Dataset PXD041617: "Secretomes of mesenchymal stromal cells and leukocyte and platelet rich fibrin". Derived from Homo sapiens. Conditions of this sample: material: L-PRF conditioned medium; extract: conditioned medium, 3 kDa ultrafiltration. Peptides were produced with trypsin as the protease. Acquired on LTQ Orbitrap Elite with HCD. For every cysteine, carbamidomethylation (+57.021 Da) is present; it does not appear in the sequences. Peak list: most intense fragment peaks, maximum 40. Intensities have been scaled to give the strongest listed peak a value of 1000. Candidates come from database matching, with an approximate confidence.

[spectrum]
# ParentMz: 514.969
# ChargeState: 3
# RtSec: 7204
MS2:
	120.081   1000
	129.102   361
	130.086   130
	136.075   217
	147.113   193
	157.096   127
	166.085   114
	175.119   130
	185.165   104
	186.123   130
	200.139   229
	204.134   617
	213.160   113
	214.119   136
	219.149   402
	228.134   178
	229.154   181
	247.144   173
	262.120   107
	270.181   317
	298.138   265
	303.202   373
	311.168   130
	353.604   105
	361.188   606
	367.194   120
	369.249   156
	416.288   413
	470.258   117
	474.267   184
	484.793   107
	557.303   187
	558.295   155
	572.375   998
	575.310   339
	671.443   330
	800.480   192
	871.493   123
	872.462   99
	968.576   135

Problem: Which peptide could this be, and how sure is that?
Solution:
* FVNITPAEVGVLVGK [99%]

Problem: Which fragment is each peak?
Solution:
imm. F: 120.081
y(1)-H2O: 129.102
y(1)-NH3: 130.086
y(1): 147.113
internal-VG: 157.096
internal-VL-CO: 185.165
y(2)-H2O: 186.123
internal-NI-CO: 200.139
y(2): 204.134
internal-VL: 213.160
internal-VN: 214.119
a(2): 219.149
internal-NI: 228.134
b(2): 247.144
internal-GVL: 270.181
internal-PAE: 298.138
y(3): 303.202
b(3): 361.188
internal-VGVL: 369.249
y(4): 416.288
b(4): 474.267
y(10)^2: 484.793
b(5)-H2O: 557.303
b(5)-NH3: 558.295
y(6): 572.375
y(7): 671.443
y(8): 800.480
b(8): 872.462
y(10): 968.576

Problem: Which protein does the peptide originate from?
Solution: Profilin-1 (PFN1, P07737), residues 40 to 54.

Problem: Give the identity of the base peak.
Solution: Peak at m/z 120.081, assigned imm. F: the immonium ion of phenylalanine.

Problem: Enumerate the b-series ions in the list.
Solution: b2, b3, b4 and b8.

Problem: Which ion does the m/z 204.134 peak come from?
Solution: That's y(2) at m/z 204.134, in other words the last 2 residues (GK), charge 1+.